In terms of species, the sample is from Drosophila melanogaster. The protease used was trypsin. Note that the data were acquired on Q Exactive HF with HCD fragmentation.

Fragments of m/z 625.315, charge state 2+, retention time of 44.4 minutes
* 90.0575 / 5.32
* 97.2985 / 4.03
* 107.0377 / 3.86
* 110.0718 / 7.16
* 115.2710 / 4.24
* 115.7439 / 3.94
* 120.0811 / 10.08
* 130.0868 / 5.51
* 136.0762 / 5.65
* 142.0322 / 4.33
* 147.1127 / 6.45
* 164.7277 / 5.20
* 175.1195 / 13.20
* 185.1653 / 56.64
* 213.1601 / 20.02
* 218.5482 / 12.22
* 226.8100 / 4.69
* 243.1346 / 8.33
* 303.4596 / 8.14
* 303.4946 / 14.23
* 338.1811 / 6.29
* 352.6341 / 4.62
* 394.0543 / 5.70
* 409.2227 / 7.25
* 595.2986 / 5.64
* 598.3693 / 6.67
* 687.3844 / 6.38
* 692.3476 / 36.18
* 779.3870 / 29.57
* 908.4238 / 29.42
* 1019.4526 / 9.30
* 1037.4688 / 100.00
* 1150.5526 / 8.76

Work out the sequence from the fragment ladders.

Taking the precursor at m/z 625.315 with its charge of 2+, we get a neutral mass of 1248.615 Da.

y fragments, read from the C-terminus, starting with one water and one proton (19.018):
y1 175.1195: +156.1017 = R
y2 338.1811: +163.0616 = Y
y3 409.2227: +71.0416 = A
y4 595.2986: +186.0759 = W
y5 692.3476: +97.0490 = P
y6 779.3870: +87.0394 = S
y7 908.4238: +129.0368 = E
y8 1037.4688: +129.0450 = E
y9 1150.5526: +113.0838 = L/I
MH+ minus the last y ion: 99.07 = V

The match is the peptide VIEESPWAYR. Its calculated mass is 1248.614 Da. The masses do not tell L from I, so that choice is not read from the ladders.

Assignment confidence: 99%
Assigned peaks:
136.0762  imm(Y)
175.1195  y_1+
185.1653  a_2+
213.1601  b_2+
243.1346  int IE
338.1811  y_2+
409.2227  y_3+
595.2986  y_4+
692.3476  y_5+
779.3870  y_6+
908.4238  y_7+
1019.4526  y_8-H2O+
1037.4688  y_8+
1150.5526  y_9+